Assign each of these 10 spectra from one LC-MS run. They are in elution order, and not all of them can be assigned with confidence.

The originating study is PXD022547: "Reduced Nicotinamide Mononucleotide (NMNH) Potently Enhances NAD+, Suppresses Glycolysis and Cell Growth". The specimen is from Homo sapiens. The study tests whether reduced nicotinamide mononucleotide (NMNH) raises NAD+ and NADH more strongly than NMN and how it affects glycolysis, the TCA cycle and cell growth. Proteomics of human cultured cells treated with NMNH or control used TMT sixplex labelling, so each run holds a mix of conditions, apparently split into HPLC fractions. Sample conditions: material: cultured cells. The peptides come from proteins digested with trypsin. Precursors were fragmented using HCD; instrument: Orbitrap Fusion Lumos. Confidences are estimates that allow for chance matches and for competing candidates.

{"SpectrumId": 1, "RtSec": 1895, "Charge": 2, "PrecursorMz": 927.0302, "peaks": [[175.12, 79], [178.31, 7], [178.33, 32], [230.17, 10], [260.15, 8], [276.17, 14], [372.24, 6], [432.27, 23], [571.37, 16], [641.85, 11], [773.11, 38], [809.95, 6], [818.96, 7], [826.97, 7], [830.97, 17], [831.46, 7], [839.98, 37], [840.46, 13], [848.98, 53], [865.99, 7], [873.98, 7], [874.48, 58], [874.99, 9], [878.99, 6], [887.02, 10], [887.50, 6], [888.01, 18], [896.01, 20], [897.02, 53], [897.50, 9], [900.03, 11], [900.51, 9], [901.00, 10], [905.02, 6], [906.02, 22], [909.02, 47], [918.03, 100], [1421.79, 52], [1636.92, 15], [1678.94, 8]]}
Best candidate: (+229.16)-LIDREIISHDTRR
Confidence: 0.90
Theoretical neutral mass: 1852.0482 Da; Share of listed intensity explained: 41%; From protein: NADH-cytochrome b5 reductase 3 (CYB5R3, P00387); Residues the ladder does not order: L1-D3, R4-D10, T11-R12
Interpreted peaks:
918.03: precursor-H2O 2+
175.12: y1
1421.79: b10
839.98: b12 2+
432.27: y3
830.97: b12-H2O 2+
571.37: b3
641.85: y10 2+
230.17: cleaved tag
1678.94: b12
831.46: b12-NH3 2+

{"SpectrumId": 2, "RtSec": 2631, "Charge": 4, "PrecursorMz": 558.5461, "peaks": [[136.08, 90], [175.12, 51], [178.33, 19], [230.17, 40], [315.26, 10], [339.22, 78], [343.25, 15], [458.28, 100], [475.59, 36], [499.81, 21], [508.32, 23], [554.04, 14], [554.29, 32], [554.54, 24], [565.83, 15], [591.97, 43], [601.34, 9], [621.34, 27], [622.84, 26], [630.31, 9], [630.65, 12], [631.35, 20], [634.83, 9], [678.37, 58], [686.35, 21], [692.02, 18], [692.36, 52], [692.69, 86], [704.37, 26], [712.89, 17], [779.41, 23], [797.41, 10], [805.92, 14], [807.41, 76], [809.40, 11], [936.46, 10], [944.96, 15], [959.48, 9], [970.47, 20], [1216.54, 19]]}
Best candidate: (+229.16)-IDYGEYMDK(+229.16)NNVRR
Confidence: 0.99
Theoretical neutral mass: 2230.1570 Da; Share of listed intensity explained: 82%; From protein: Single-stranded DNA-binding protein, mitochondrial (SSBP1, Q04837); Residues the ladder does not order: K9-R13
Interpreted peaks:
458.28: b2
136.08: Y immonium
339.22: y6 3+
807.41: b5
678.37: b4
175.12: y1
591.97: y12 3+
230.17: cleaved tag
475.59: y9 3+
554.29: precursor-NH3 4+
621.34: b3
704.37: y9-NH3 2+
622.84: y8-NH3 2+
554.54: precursor-NH3 4+ isotope
779.41: a5
508.32: y6 2+
499.81: y6-NH3 2+
686.35: b13 3+
631.35: y8 2+
970.47: b6
1216.54: b8
712.89: y9 2+
565.83: y7 2+
944.96: y13 2+
343.25: b1
805.92: y11 2+
554.04: precursor-H2O 4+
630.65: y13 3+ isotope
797.41: y11-NH3 2+
315.26: a1
936.46: y13-NH3 2+
630.31: y13 3+

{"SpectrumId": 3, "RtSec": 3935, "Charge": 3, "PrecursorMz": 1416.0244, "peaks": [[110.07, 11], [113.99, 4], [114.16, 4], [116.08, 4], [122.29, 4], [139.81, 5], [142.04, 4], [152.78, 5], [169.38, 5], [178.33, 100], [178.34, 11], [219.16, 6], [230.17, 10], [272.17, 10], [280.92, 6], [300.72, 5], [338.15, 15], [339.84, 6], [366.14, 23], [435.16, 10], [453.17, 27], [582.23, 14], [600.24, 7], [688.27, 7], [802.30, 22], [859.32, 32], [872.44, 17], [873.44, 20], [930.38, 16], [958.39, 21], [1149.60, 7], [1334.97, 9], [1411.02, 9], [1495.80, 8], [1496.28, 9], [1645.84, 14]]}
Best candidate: (+42.01)-ADHSFSDGVPSDSVEAAK(+229.16)NASNTEK(+229.16)LTDQVMQNPR
Confidence: 0.60
Interpreted peaks:
859.32: b8
453.17: b4
366.14: b3
802.30: b7
958.39: b9
872.44: y7
338.15: a3
582.23: b5-H2O
110.07: H immonium
272.17: y2
435.16: b4-H2O
230.17: cleaved tag
600.24: b5

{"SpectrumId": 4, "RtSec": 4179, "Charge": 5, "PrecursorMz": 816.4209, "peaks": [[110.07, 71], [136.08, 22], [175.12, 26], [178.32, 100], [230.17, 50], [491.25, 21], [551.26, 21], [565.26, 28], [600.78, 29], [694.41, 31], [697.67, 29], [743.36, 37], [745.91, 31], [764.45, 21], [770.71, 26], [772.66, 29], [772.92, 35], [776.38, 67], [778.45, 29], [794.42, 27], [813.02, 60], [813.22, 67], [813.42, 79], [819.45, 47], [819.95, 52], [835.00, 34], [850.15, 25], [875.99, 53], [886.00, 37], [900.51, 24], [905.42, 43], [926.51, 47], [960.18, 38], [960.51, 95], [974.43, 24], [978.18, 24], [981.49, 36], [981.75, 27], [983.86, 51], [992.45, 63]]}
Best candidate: (+229.16)-TC(+57.02)VADESHAGC(+57.02)EK(+229.16)SLHTLFGDELC(+57.02)K(+229.16)VASLR
Confidence: 0.60
Interpreted peaks:
960.51: y21 3+ isotope
813.42: precursor-NH3 5+ 2nd isotope
110.07: H immonium
776.38: b5
813.22: precursor-NH3 5+ isotope
992.45: b7
813.02: precursor-NH3 5+
983.86: y22 3+
230.17: cleaved tag
905.42: b6
960.18: y21 3+
600.78: b9 2+
565.26: b8 2+
175.12: y1
491.25: b2

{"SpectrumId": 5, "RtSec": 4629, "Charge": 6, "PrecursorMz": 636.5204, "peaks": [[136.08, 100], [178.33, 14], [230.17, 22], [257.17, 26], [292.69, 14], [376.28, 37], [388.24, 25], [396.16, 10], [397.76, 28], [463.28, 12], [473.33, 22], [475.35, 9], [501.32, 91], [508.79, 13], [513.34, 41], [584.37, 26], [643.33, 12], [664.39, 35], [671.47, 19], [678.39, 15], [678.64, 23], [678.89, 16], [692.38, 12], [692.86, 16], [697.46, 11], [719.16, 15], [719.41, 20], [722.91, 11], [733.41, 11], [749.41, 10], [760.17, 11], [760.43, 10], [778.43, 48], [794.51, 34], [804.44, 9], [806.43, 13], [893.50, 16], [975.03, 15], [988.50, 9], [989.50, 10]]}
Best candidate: (+229.16)-TGLYNYYDDEK(+229.16)EK(+229.16)LQIVEMPLAHK(+229.16)
Confidence: 0.90
Theoretical neutral mass: 3813.0834 Da; Share of listed intensity explained: 65%; From protein: Serpin H1 (SERPINH1, P50454); Residues the ladder does not order: T1-G2, Y6-E18
Interpreted peaks:
136.08: Y immonium
501.32: b3
778.43: b5
513.34: y2
376.28: y1
664.39: b4
794.51: y5
397.76: y5 2+
584.37: y3
257.17: y2 2+
388.24: b2
473.33: a3
230.17: cleaved tag
292.69: y3 2+
463.28: y6 2+
697.46: y4
760.43: b5-H2O

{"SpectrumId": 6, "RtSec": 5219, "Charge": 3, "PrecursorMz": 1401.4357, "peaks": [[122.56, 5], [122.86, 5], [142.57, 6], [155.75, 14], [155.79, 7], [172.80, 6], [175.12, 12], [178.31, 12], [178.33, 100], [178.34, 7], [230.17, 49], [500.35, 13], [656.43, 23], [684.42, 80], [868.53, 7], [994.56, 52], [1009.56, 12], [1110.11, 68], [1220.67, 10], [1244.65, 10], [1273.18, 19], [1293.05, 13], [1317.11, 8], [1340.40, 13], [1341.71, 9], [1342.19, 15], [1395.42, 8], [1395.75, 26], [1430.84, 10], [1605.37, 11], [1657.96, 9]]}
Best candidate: (+42.01)-AAAAK(+229.16)PNNLSLVVHGPGDLRLENYPIPEPGPNEVLLR
Confidence: 0.90
Theoretical neutral mass: 4201.2851 Da; Share of listed intensity explained: 58%; From protein: Sorbitol dehydrogenase (SORD, Q00796); Residues the ladder does not order: A1-K5, P6-N8, L9-V13, G15-D18, L19-I26, P27-E28, P29-E33, V34-L36
Interpreted peaks:
684.42: b5
1110.11: y19 2+
994.56: y9
230.17: cleaved tag
1395.75: precursor-NH3 3+
656.43: a5
500.35: y4
1009.56: b8
175.12: y1
1220.67: y11
1341.71: y24 2+
1657.96: b14
1395.42: precursor-H2O 3+

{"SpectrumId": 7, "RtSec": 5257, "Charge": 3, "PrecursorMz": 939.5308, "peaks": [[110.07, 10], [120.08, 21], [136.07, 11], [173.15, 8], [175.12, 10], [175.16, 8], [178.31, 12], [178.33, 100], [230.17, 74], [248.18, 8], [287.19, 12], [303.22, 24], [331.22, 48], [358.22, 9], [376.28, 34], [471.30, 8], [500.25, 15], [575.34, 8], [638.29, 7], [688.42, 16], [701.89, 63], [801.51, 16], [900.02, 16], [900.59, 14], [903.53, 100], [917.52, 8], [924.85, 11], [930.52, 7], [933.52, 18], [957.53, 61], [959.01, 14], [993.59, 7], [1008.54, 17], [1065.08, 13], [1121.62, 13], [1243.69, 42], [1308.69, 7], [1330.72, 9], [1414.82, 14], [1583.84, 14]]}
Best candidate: (+229.16)-TPFLLVGTQIDLRDDPSTIEK(+229.16)
Confidence: 0.90
Theoretical neutral mass: 2815.5737 Da; Share of listed intensity explained: 71%; From protein: Cell division control protein 42 homolog (CDC42, P60953); Residues the ladder does not order: P2-F3, G7-D11, L12-D14, P16-E20
Interpreted peaks:
903.53: y6
230.17: cleaved tag
701.89: y10 2+
957.53: b15 2+
331.22: b1
1243.69: y20 2+
376.28: y1
303.22: a1
120.08: F immonium
933.52: precursor-H2O 3+
1008.54: y16 2+
900.02: b14 2+
688.42: b4
801.51: b5
500.25: internal-DLRD
959.01: y15 2+
900.59: b6
1414.82: b11
1065.08: y17 2+
1121.62: y18 2+
471.30: internal-PFLL
575.34: b3

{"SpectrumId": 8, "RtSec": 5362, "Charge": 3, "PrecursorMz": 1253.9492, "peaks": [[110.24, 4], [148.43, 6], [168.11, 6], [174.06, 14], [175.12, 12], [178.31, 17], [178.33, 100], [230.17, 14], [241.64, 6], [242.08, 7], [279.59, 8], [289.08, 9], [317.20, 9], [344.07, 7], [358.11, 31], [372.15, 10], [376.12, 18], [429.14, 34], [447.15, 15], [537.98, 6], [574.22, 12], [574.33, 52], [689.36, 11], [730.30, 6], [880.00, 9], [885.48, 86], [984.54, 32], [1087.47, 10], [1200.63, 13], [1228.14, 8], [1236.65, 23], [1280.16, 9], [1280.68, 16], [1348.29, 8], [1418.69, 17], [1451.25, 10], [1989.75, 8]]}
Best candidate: (+42.01)-MDSAGQDINLNSPNK(+229.16)GLLSDSMTDVPVDTGVAAR
Confidence: 0.90
Theoretical neutral mass: 3758.8294 Da; Share of listed intensity explained: 65%; From protein: Tumor protein D54 (TPD52L2, O43399); Residues the ladder does not order: G5-L10, P13-D20, S21-M22, T23-D24, P26-V27, T29-V31
Interpreted peaks:
885.48: y9
574.33: y6
429.14: b4-H2O
984.54: y10
358.11: b3-H2O
1236.65: y22 2+
376.12: b3
1418.69: y14
447.15: b4
174.06: b1
230.17: cleaved tag
1200.63: y12
175.12: y1
689.36: y7
372.15: internal-AGQD
1087.47: b10
1280.16: y23 2+
317.20: y3
289.08: b2
1228.14: y22-NH3 2+

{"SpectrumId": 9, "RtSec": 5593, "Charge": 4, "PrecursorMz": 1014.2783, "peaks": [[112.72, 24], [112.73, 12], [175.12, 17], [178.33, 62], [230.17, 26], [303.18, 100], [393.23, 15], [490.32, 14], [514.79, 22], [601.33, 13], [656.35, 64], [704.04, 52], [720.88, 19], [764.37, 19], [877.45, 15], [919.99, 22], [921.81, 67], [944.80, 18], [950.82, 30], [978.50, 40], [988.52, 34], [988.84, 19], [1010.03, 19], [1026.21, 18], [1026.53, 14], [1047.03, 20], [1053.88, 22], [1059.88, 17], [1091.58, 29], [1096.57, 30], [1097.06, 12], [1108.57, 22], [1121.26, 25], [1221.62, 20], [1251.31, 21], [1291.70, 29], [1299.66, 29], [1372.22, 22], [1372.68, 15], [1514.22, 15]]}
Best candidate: (+229.16)-YAHLSARPADEIAVDRDVPWGVDSLITLAFQDQR
Confidence: 0.90
Theoretical neutral mass: 4053.0911 Da; Share of listed intensity explained: 74%; From protein: Fascin (FSCN1, Q16658); Residues the ladder does not order: A2-H3, L4-R7, P8-D10, I12-D15, R16-D17, V18-D23, F30-D32
Interpreted peaks:
303.18: y2
921.81: b23 3+
656.35: b10 2+
704.04: b17 3+
978.50: y8
988.52: b25 3+
950.82: b24 3+
1096.57: b18-NH3 2+
1091.58: y9
1291.70: y11
230.17: cleaved tag
1121.26: b29 3+
1108.57: y19 2+
514.79: b7 2+
1372.22: y24 2+
919.99: b15 2+
1251.31: b32 3+
1047.03: b17-NH3 2+
1010.03: precursor-NH3 4+
720.88: b11 2+
764.37: y6
1026.21: b26 3+
175.12: y1
1059.88: b27 3+
877.45: y7
393.23: b1
601.33: b3

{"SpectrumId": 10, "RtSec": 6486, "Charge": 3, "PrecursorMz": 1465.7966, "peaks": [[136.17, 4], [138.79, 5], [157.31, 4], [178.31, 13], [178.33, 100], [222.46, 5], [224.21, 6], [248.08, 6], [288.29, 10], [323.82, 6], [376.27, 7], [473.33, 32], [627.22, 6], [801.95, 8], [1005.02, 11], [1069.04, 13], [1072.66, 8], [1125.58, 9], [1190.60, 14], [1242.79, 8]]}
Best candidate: (+229.16)-SNEGK(+229.16)LEGLTDEFEELEFLSTINVGLTSIANLPK(+229.16)
Confidence: 0.60
Interpreted peaks:
473.33: y2
1069.04: b15 2+
1125.58: b16 2+
1242.79: y10
801.95: b11 2+
1072.66: y8
376.27: y1